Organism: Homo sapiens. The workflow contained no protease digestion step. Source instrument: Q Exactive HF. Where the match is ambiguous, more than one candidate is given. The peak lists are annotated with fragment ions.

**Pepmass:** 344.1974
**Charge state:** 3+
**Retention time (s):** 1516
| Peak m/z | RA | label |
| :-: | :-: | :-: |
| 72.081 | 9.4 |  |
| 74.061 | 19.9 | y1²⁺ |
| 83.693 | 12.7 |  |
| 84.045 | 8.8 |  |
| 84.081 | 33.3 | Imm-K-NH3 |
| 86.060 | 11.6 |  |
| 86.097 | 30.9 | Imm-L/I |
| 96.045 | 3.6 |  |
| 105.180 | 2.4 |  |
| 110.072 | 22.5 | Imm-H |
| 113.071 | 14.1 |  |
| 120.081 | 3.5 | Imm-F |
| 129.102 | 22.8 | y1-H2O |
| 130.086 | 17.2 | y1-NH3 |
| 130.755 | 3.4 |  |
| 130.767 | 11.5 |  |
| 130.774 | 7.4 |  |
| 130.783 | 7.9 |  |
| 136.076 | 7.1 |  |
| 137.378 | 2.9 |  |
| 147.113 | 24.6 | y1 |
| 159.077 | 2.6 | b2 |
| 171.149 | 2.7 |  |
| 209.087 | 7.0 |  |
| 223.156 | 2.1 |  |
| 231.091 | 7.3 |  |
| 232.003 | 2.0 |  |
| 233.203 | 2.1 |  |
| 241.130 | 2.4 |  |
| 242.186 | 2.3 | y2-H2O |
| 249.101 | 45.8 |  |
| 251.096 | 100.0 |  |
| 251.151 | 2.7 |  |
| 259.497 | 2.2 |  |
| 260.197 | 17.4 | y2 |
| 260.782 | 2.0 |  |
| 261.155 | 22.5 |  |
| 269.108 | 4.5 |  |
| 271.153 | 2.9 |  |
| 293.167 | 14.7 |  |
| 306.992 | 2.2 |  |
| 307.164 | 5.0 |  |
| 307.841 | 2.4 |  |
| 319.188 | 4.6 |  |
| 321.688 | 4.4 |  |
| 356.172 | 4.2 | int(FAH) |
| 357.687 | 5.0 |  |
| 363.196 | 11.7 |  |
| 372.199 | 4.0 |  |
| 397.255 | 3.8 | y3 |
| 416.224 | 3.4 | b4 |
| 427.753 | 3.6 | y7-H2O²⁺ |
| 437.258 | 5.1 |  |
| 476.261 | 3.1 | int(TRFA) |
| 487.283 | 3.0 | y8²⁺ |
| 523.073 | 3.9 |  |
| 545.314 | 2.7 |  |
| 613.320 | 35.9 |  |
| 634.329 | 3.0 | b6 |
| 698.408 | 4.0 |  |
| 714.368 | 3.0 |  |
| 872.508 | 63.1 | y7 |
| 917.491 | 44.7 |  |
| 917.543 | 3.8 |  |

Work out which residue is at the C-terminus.
It is lysine (K).

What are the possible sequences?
{"GTTRFAHLK": "99%"}

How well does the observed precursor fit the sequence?
A theoretical m/z of 344.1979 puts the error at -1.5 ppm.